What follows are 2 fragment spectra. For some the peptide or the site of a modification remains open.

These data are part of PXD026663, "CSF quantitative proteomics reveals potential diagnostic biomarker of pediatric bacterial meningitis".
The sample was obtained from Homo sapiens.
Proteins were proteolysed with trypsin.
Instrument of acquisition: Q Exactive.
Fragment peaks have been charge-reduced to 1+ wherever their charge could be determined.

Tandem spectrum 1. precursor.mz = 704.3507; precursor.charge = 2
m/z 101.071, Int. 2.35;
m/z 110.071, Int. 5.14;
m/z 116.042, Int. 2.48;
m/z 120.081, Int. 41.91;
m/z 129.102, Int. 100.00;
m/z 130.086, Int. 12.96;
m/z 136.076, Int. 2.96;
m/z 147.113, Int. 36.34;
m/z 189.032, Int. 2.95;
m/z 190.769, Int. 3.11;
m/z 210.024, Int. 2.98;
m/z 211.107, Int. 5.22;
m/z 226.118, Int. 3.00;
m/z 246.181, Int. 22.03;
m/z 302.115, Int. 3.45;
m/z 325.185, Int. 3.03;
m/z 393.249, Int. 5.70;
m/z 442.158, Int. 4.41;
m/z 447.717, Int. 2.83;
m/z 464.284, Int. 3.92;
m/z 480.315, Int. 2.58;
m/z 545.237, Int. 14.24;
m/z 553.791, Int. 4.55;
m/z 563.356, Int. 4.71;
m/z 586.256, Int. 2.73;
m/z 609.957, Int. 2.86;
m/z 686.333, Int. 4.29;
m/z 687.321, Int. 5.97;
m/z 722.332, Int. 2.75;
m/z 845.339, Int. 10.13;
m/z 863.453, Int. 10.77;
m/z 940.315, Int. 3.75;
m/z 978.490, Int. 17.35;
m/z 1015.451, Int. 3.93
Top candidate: (fo)-C(cam)LKDGAGDVAFVK (0.90)
Monoisotopic mass: 1406.6864 Da
Fragment assignments:
mz,ion
147.11,y1
246.18,y2
393.25,y3
464.28,y4
563.36,y5
863.45,y9
978.49,y10
553.79,y11++
189.03,b1
302.12,b2
545.24,b4
845.34,b8
1015.45,b10
129.10,y1-H2O
130.09,y1-NH3
120.08,immonium F

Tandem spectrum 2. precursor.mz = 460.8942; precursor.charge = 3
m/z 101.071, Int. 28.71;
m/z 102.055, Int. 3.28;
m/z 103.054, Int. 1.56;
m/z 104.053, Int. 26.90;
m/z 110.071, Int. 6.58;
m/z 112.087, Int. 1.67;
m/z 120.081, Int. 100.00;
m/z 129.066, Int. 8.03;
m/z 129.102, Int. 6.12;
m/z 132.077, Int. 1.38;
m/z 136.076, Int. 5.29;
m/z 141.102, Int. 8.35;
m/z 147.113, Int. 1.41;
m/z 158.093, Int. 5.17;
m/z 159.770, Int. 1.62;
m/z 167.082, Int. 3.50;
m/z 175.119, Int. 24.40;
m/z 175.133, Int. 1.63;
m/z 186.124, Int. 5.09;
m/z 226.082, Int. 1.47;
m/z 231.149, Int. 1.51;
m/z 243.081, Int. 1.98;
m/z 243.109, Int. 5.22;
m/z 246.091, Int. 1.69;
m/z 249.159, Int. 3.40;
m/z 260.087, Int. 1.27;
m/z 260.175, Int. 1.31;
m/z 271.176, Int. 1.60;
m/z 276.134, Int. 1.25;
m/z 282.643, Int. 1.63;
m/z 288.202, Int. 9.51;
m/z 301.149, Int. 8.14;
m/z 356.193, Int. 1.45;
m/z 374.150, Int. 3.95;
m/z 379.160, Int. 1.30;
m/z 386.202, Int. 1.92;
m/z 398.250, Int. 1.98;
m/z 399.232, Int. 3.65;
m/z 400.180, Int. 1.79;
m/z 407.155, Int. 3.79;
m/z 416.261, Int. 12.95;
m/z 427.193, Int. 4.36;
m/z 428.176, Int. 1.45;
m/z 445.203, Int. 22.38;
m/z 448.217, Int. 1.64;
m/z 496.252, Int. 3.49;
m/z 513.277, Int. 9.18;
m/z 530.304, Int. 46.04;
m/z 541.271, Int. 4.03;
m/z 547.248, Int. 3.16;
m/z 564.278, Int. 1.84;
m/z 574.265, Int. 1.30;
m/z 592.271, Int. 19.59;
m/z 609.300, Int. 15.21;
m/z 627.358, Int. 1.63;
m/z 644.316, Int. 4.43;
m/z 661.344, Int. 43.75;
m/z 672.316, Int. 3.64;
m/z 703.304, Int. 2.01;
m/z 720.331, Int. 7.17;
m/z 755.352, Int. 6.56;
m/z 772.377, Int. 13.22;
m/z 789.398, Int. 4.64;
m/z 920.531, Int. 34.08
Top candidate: (cam)-KDSGFQMNQLR (0.80); K(cam)DSGFQMNQLR (0.05)
These differ only in where the modification sits.
Fragment assignments for the leading candidate:
mz,ion
175.12,y1
288.20,y2
416.26,y3
530.30,y4
661.34,y5
789.40,y6
186.12,b1
301.15,b2
445.20,b4
592.27,b5
720.33,b6
158.09,y1-NH3
271.18,y2-NH3
398.25,y3-H2O
399.23,y3-NH3
513.28,y4-NH3
644.32,y5-NH3
772.38,y6-NH3
427.19,b4-H2O
428.18,b4-NH3
574.27,b5-H2O
703.30,b6-NH3
564.28,a5
243.11,internal NQ
246.09,internal MN
260.09,internal DSG
276.13,internal FQ
356.19,internal NQL
374.15,internal QMN
407.16,internal DSGF
101.07,immonium Q
104.05,immonium M
112.09,immonium R-NH3
120.08,immonium F